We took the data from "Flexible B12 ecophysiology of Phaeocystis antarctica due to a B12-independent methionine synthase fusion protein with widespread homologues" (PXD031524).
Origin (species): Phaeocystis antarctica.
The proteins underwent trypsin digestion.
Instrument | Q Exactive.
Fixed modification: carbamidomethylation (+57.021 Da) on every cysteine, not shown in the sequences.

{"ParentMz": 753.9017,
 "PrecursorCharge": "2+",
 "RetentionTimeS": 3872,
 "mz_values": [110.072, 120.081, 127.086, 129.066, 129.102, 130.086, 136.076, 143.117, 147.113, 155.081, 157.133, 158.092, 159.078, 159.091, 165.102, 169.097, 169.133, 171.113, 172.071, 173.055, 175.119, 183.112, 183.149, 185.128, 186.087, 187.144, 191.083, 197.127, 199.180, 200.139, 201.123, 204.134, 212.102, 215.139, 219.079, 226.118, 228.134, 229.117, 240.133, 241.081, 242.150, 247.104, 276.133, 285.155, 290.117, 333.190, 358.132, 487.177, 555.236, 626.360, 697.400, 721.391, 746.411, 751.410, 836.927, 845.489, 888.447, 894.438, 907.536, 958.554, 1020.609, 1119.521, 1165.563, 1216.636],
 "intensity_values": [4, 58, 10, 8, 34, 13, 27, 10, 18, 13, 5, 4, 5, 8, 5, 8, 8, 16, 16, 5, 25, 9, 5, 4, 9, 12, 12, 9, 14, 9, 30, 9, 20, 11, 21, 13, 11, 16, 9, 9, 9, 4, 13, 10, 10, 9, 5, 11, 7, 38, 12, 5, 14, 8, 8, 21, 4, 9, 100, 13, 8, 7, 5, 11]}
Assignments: [(158.092, "y1-NH3"), (173.055, "b2"), (175.119, "y1"), (358.132, "b4"), (487.177, "b5"), (626.360, "y6"), (697.400, "y7"), (907.536, "y9"), (1020.609, "y10")]
Sequences that fit: {"DGGQELPIAPPGLSR": "99%"}
Modifications: none | Chemical formula: C65H107N19O22 | Mass error: +3.3 ppm | Cleavages seen: 7 of 14 | Protein: Uncharacterized protein (PANT1444_LOCUS16338, A0A7S0F2C4) | Organism: Phaeocystis antarctica | Precursor neutral mass: 1505.789 Da | Order not shown by the fragments: D1-G2, G3-Q4, P7-I8, P10-S14